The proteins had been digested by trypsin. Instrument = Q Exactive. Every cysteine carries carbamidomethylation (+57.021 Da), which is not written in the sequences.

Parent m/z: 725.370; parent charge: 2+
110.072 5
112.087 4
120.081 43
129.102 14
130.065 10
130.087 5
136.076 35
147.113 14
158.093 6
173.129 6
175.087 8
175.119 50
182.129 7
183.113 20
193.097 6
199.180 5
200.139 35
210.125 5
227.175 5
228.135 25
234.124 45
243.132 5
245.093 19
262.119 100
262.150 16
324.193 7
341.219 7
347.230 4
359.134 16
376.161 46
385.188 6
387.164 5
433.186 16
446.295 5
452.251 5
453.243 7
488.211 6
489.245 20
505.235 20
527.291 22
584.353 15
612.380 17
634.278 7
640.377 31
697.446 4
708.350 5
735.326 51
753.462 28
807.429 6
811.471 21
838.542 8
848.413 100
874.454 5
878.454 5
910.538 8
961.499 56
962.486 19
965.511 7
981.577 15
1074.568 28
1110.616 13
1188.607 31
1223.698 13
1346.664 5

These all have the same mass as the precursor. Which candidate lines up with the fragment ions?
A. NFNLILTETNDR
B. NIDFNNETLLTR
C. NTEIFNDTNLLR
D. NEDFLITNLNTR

A fits best.

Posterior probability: 0.99
Interpreted peaks:
ion	m/z
y1	175.119
y4	505.235
y5	634.278
y6	735.326
y7	848.413
y8	961.499
y9	1074.568
y10	1188.607
b2	262.119
b3	376.161
b4	489.245
y1-NH3	158.093
y3-NH3	387.164
y4-NH3	488.211
b2-NH3	245.093
b3-NH3	359.134
a2	234.124
int(LI-CO)	199.180
int(NL-CO)	200.139
int(LI)	227.175
int(NL)	228.135
int(NLI)	341.219
Imm-R-NH3	112.087
Imm-F	120.081
Probable second peptide in the scan: RIEQIILGYDTENNAVTVK, 3+, precursor 726.06. Ions: y1 147.113, y3 347.230, y4 446.295, b4 527.291, b5 640.377, b6 753.462